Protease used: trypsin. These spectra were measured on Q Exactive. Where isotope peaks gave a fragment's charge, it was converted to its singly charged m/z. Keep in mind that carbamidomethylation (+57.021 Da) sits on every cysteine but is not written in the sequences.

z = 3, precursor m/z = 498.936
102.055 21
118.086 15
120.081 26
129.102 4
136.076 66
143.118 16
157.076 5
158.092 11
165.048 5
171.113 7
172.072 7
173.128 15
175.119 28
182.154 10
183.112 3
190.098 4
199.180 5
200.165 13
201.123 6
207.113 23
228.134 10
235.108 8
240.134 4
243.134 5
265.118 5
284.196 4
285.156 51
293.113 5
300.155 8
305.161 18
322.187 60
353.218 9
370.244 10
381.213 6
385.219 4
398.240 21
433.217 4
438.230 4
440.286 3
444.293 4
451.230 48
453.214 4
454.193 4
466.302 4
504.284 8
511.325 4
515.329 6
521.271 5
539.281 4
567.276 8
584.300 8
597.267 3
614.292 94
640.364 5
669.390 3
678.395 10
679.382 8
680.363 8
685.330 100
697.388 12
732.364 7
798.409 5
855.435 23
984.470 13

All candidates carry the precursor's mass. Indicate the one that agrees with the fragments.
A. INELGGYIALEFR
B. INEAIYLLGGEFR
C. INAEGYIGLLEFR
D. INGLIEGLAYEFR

Choose D, INGLIEGLAYEFR. Count of matched b and y ions: 5 for A, 4 for B, 4 for C and 14 for D.

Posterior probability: 99%
Ions assigned: immonium E (102.055); immonium F (120.081); immonium Y (136.076); internal GL-CO (143.118); y1-NH3 (158.092); internal GL (171.113); internal NG (172.072); y1 (175.119); internal AY-CO (207.113); b2 (228.134); internal AY (235.108); internal IE (243.134); internal YE-CO (265.118); internal GLI (284.196); b3 (285.156); internal YE (293.113); internal IEG (300.155); y2-NH3 (305.161); y2 (322.187); a4 (370.244); b4-NH3 (381.213); b4 (398.240); y3-H2O (433.217); y3 (451.230); b5 (511.325); y4-NH3 (597.267); y4 (614.292); b6 (640.364); a7 (669.390); b7-H2O (679.382); b7-NH3 (680.363); y5 (685.330); b7 (697.388); y6 (798.409); y7 (855.435); y8 (984.470)